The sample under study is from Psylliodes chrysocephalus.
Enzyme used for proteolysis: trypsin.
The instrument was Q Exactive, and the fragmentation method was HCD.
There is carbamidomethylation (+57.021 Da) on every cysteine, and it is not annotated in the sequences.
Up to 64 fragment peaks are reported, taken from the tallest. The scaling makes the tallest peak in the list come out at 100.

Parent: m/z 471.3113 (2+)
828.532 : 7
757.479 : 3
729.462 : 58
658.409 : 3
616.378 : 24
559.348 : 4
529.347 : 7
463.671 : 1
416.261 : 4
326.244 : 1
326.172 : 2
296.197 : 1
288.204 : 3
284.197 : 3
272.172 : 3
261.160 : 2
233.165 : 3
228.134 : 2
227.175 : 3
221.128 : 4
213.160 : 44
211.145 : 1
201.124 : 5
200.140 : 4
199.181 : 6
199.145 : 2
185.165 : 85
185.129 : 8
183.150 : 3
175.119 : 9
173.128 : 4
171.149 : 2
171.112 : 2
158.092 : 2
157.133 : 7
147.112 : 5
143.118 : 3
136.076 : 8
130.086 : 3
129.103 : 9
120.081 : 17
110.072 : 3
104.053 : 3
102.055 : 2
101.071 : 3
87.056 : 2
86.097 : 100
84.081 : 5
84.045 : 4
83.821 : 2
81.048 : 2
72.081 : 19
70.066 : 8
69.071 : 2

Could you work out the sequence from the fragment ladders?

For precursor m/z 471.3113 and charge 2+: neutral mass 940.608 Da.

From a start of water plus a proton (19.018), the y ions read from the C-terminal end:
y1 175.119: +156.101 = R
y2 288.204: +113.085 = L/I
y3 416.261: +128.057 = Q
y4 529.347: +113.086 = L/I
y5 616.378: +87.031 = S
y6 729.462: +113.084 = L/I
y7 828.532: +99.070 = V
What is left from the last y ion to MH+: 113.08 = L/I

b series (read from the N-terminus; start 1.007, a proton):
b2 213.160: +212.153 = possibly L/I + V
b3 326.244: +113.084 = L/I

The match is the peptide IVLSLQLR. Its calculated mass is 940.607 Da. The mass differences alone cannot distinguish L from I.

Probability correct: 99%
Ions assigned: 86.097 [imm. L/I] | 185.165 [a(2)] | 729.462 [y(6)] | 213.160 [b(2)] | 616.378 [y(5)] | 72.081 [imm. V] | 175.119 [y(1)] | 828.532 [y(7)] | 529.347 [y(4)] | 201.124 [LS internal] | 84.045 [imm. Q-17] | 416.261 [y(3)] | 173.128 [LS-28 internal] | 288.204 [y(2)] | 101.071 [imm. Q] | 158.092 [y(1)-17] | 326.244 [b(3)]